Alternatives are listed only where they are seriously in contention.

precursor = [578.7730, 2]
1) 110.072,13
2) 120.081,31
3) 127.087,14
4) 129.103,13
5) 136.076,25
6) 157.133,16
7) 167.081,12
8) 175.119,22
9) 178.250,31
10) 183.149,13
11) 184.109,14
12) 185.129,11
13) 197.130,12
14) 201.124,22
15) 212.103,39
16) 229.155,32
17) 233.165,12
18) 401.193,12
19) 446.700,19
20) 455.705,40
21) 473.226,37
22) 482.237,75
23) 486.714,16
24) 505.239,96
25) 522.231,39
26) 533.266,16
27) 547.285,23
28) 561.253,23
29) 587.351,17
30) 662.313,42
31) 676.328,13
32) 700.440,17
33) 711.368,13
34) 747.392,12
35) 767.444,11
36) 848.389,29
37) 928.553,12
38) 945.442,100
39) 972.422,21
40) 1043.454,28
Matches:
1. PNPWDTAAER (very strong)
Modified residues: none
Error: +0.5 ppm
Marked peaks: 175.119: y1+; 184.109: a2+; 212.103: b2+; 473.226: y8++; 547.285: y5+; 662.313: y6+; 848.389: y7+; 945.442: y8+

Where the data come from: The sample was sourced from Moorella thermoacetica ATCC 39073. Conditions of this sample: strain: ATCC 39073. Protein digestion was performed with trypsin. Tandem mass spectra were obtained on Orbitrap Fusion Lumos by means of HCD fragmentation.